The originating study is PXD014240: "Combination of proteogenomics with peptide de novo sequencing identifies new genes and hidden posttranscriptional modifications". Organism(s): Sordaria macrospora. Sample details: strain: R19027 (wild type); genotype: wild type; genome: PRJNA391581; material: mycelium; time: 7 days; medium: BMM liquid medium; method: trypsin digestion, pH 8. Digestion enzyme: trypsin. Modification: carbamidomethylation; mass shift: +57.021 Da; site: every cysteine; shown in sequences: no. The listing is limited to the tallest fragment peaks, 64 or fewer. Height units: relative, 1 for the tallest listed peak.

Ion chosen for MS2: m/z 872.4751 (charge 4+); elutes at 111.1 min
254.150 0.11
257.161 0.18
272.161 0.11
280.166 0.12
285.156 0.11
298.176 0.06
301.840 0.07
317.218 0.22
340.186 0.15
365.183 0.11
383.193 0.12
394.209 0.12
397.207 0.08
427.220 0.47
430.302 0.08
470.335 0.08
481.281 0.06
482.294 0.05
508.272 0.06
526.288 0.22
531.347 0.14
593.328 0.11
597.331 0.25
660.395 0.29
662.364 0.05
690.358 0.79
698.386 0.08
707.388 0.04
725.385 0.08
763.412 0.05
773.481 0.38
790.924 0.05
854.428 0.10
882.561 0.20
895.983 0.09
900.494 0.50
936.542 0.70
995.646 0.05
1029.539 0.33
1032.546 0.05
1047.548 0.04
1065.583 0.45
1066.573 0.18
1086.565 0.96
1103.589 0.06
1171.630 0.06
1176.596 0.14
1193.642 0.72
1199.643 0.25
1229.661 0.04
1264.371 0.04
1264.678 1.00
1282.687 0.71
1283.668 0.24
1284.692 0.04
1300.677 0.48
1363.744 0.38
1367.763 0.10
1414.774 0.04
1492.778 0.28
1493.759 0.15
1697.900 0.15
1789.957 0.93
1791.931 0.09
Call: LRAEGYPIEGLTIGAGVPSIEVAQEYIETLGLK (prob. 99%)
Monoisotopic mass: 3485.8658 Da
Error: +1.6 ppm
Matched intensity: 85%
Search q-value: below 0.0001
From protein: Fatty acid synthase subunit beta (SMACR_00840, A0A8S8ZKQ6)
Protein positions: 681-713
Observed mass: 3485.871 Da
Order not fixed by the main ion series: L1-Y6, G14-V17, P18-I20, G31-K33
Fragment matches:
254.150 0.11 [int(GVP)]
257.161 0.18 [none]
272.161 0.11 [int(GLT)]
280.166 0.12 [int(PSI-H2O)]
285.156 0.11 [int(GAGV)]
298.176 0.06 [int(PSI)]
301.840 0.07 [none]
317.218 0.22 [y3]
340.186 0.15 [int(PIE)]
365.183 0.11 [none]
383.193 0.12 [none]
394.209 0.12 [b7++]
397.207 0.08 [int(PIEG)]
427.220 0.47 [int(PSIE)]
430.302 0.08 [y4]
470.335 0.08 [none]
481.281 0.06 [none]
482.294 0.05 [none]
508.272 0.06 [none]
526.288 0.22 [int(PSIEV)]
531.347 0.14 [y5]
593.328 0.11 [none]
597.331 0.25 [y10++]
660.395 0.29 [y6]
662.364 0.05 [a6]
690.358 0.79 [b6]
698.386 0.08 [b13-H2O++]
707.388 0.04 [b13++]
725.385 0.08 [none]
763.412 0.05 [none]
773.481 0.38 [y7]
790.924 0.05 [b16-H2O++]
854.428 0.10 [none]
882.561 0.20 [none]
895.983 0.09 [none]
900.494 0.50 [b8]
936.542 0.70 [y8]
995.646 0.05 [none]
1029.539 0.33 [b9]
1032.546 0.05 [none]
1047.548 0.04 [none]
1065.583 0.45 [y9]
1066.573 0.18 [none]
1086.565 0.96 [b10]
1103.589 0.06 [b22-NH3++]
1171.630 0.06 [none]
1176.596 0.14 [y10-NH3]
1193.642 0.72 [y10]
1199.643 0.25 [b11]
1229.661 0.04 [y24++]
1264.371 0.04 [none]
1264.678 1.00 [y11]
1282.687 0.71 [b12-H2O]
1283.668 0.24 [b12-NH3]
1284.692 0.04 [none]
1300.677 0.48 [b12]
1363.744 0.38 [y12]
1367.763 0.10 [none]
1414.774 0.04 [none]
1492.778 0.28 [y13]
1493.759 0.15 [none]
1697.900 0.15 [b17]
1789.957 0.93 [y16]
1791.931 0.09 [none]